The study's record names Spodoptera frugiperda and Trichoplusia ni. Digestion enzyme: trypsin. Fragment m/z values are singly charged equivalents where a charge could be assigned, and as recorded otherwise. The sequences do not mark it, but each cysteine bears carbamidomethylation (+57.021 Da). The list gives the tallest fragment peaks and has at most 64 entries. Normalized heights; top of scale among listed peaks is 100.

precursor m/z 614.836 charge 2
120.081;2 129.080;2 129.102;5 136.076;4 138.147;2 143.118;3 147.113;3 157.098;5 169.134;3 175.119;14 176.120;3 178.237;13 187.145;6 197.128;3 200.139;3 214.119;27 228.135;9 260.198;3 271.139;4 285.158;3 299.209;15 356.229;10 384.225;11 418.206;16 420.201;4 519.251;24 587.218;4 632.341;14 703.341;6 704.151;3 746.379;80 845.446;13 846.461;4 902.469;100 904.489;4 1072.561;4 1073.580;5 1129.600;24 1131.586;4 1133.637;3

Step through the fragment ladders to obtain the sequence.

The 2+ precursor ion, m/z 614.836, has neutral mass 1227.657 Da.

y series, read from the C-terminus, beginning at water plus a proton (19.018):
y1 175.119: +156.101 = R
y(n) 418.206: +243.087 = a gap that may be D + Q, or E + N, or G + W (this step gives no order)
y(n) 519.251: +101.045 = T
y(n) 632.341: +113.090 = L/I
y(n) 746.379: +114.038 = N
y(n) 845.446: +99.067 = V
y(n) 902.469: +57.023 = G
y(n) 1129.600: +227.131 = a gap that may be A + R, or L/I + N, or Q + V (this step gives no order)
MH+ minus the last y ion: 99.06 = V

b series, read from the N-terminus, starting from a proton (1.007):
b(n) 157.098: +156.091 = a gap that may be R, or G + V (this step gives no order)
b(n) 214.119: +57.021 = G
b(n) 384.225: +170.106 = a gap that may be A + V, or G + L/I (this step gives no order)

Joining the ladders at b 157.098 and y 1129.600: 57.03 = G
Joining the ladders at b 214.119 and y 902.469: 113.08 = L/I

Reading, N- to C-terminus: VGGLGVNLT[gap 243.087]R (unresolved stretches are given as masses). Mass does not tell L from I, so L stands for either.

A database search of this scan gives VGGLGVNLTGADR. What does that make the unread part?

Gap 243.087 -> GAD (243.086)
The peptide's calculated mass is 1227.657 Da.

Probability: 0.99
Marked peaks:
y1 175.119
y4 418.206
y5 519.251
y6 632.341
y7 746.379
y8 845.446
y9 902.469
y12 1129.600
b2 157.098
b3 214.119
b5 384.225
a2 129.102
a5 356.229
int NL-CO 200.139
int NL 228.135
int GVN 271.139
int GGLG 285.158